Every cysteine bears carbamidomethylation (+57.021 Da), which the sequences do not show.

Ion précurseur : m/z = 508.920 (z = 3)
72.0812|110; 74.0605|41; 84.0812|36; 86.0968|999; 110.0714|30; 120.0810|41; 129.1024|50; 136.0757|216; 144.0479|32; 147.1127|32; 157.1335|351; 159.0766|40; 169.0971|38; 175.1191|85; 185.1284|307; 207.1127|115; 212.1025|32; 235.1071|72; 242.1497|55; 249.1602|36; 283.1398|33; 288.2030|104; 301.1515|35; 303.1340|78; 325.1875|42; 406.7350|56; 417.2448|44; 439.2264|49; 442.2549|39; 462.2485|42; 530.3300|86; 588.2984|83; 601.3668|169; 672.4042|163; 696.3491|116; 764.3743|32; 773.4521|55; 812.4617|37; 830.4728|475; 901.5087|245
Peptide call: GWGHSIEGIGPDTAK [0.60]; alternatively something unlisted [0.40]
Ion assignments:
- y1+, 147.1127
- y1++, 74.0605
- y6+, 588.2984
- y1-H2O+, 129.1024
- int. GIGP, 325.1875
- Imm-K-NH3, 84.0812
- Imm-L/I, 86.0968
- Imm-H, 110.0714

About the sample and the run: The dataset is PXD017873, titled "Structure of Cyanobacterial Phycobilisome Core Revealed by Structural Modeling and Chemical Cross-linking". The sample derives from Synechocystis sp. PCC 6803 substr. GT-S. Sample conditions: treatment: BS3 chemical cross-linking. The digesting enzyme was trypsin. The instrument was Q Exactive HF.